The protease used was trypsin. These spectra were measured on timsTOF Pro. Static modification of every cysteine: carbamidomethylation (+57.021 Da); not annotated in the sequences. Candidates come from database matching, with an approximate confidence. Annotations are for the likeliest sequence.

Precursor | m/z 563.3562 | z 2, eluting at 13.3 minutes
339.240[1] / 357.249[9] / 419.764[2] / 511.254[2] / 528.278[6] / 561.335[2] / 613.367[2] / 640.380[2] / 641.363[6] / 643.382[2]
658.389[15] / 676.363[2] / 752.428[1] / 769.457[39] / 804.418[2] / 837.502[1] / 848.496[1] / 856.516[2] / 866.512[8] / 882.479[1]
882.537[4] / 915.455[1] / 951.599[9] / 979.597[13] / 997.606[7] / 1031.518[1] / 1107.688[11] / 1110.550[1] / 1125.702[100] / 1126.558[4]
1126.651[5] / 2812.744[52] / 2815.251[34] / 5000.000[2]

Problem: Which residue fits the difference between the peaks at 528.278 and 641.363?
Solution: The observed gap, 113.085, agrees with the residue mass of leucine or isoleucine (L/I), 113.084.

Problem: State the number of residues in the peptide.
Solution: 9 residues long.

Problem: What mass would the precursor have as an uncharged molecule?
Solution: Computed: 1124.698 Da. Method: (m/z − 1.00728) × 2.

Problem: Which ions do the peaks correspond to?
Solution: 357.25 y3+ +PLK, 856.52 y7+, 528.28 b4+, 641.36 b5+ +L, 769.46 b6+ +K, 866.51 b7+ +P, 979.60 b8+ +L, 339.24 y3-H2O+, 511.25 b4-NH3+, 752.43 b6-NH3+, 848.50 b7-H2O+, 613.37 a5+, 951.60 a8+, 1125.70 p+

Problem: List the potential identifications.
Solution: IREELKPLK
Confidence in the match: high, 99%
Other contenders: n/a

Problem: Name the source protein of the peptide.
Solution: Clp R domain-containing protein (EDS130_LOCUS41518, A0A815RTB3, Adineta ricciae), residues 443 to 451 (not unique: other genes encoding it, 8).

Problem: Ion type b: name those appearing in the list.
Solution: b4, b5, b6, b7 and b8.